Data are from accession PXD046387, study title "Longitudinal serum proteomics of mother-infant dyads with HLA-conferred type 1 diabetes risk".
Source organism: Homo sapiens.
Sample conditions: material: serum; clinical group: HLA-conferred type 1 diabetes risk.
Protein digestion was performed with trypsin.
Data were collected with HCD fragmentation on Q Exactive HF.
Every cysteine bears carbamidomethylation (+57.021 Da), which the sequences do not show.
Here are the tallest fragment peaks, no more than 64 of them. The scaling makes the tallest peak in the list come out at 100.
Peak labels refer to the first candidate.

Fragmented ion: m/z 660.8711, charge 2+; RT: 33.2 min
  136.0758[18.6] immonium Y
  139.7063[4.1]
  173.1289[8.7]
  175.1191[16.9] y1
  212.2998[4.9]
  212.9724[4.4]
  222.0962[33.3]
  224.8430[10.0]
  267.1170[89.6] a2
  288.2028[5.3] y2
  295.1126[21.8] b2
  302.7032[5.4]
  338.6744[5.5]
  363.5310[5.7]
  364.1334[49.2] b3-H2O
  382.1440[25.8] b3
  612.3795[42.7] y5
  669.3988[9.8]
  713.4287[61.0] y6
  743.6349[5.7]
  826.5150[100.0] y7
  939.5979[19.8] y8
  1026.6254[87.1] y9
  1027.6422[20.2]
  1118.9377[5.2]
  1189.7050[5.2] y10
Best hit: MYSIITPNILR
Conf.: very strong, 99%
Intensity explained: 82%; Cleavages seen: 8 of 10; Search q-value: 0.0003; Organism: Homo sapiens; Precursor neutral mass: 1319.728 Da